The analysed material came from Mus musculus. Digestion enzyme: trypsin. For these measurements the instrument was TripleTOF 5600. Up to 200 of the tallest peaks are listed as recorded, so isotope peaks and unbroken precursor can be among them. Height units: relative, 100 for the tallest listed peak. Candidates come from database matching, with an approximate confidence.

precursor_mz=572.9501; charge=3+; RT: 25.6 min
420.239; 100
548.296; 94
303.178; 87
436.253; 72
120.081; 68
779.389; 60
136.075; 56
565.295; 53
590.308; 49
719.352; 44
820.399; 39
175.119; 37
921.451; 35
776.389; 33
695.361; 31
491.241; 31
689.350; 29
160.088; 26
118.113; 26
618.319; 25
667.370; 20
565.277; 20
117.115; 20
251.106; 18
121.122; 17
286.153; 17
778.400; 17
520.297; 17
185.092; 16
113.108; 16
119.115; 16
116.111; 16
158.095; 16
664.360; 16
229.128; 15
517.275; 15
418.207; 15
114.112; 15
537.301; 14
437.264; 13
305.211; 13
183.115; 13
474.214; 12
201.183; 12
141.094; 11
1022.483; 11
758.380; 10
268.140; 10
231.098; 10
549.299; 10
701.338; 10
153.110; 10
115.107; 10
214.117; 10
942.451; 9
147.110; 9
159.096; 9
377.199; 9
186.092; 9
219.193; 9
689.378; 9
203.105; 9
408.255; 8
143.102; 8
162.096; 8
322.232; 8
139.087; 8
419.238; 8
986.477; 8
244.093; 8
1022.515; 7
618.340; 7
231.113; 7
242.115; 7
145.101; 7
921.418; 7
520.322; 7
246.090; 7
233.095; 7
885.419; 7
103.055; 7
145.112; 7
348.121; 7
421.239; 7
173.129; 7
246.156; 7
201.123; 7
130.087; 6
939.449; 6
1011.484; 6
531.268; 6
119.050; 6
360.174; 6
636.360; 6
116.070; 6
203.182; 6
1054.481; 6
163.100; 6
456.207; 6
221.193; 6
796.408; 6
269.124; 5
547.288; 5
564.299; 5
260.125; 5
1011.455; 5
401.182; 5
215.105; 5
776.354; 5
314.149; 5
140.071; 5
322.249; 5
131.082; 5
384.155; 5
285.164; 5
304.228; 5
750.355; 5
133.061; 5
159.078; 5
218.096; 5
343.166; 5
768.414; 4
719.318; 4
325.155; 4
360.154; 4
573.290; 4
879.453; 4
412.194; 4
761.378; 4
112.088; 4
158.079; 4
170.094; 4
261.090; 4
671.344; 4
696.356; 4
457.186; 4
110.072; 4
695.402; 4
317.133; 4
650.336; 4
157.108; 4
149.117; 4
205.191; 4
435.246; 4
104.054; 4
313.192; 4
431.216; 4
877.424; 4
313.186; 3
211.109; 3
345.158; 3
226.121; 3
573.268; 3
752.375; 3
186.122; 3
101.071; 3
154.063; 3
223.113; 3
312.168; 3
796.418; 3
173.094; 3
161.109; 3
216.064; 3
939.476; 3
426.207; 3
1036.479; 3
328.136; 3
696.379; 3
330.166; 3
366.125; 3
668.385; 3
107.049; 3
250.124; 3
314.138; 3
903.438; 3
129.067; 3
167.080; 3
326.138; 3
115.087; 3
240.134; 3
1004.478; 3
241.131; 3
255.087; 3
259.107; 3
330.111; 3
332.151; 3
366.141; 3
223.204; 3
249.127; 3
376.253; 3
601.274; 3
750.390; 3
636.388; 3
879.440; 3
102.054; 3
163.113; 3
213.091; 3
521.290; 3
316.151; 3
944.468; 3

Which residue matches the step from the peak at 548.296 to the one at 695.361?
The interval measures 147.065 and matches phenylalanine (F), residue mass 147.068.

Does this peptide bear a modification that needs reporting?
Yes. Modification entry: an iTRAQ 8-plex tag on the N-terminus.

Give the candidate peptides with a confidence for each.
* (itraq8)-DQFTTTEVNMAR, near certain, 99%

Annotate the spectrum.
{"101.071": "imm(Q)", "102.054": "imm(E)", "104.054": "imm(M)", "112.088": "imm(R-NH3)", "113.108": "tag reporter", "114.112": "tag reporter", "115.107": "tag reporter", "116.111": "tag reporter", "117.115": "tag reporter", "118.113": "tag reporter", "119.115": "tag reporter", "121.122": "tag reporter", "157.108": "y1-H2O", "158.095": "y1-NH3", "175.119": "y1", "186.122": "int(VN-CO)", "214.117": "int(VN)", "218.096": "int(NM-CO)", "229.128": "y2-NH3", "231.098": "int(TE)", "246.090": "int(NM)", "246.156": "y2", "305.211": "tag ion", "330.166": "int(TEV)", "345.158": "int(VNM)", "360.174": "y6²⁺", "377.199": "y3", "420.239": "b1", "421.239": "b1 isotope", "431.216": "int(TTEV)", "474.214": "y4-NH3", "491.241": "y4", "520.297": "a2", "531.268": "b2-NH3", "548.296": "b2", "549.299": "b2 isotope", "590.308": "y5", "667.370": "a3", "695.361": "b3", "701.338": "y6-H2O", "719.352": "y6", "768.414": "a4", "778.400": "b4-H2O", "779.389": "b4-NH3", "796.408": "b4", "820.399": "y7", "879.453": "b5-H2O", "903.438": "y8-H2O", "921.451": "y8", "1004.478": "y9-H2O", "1022.483": "y9"}

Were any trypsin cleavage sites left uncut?
There are none.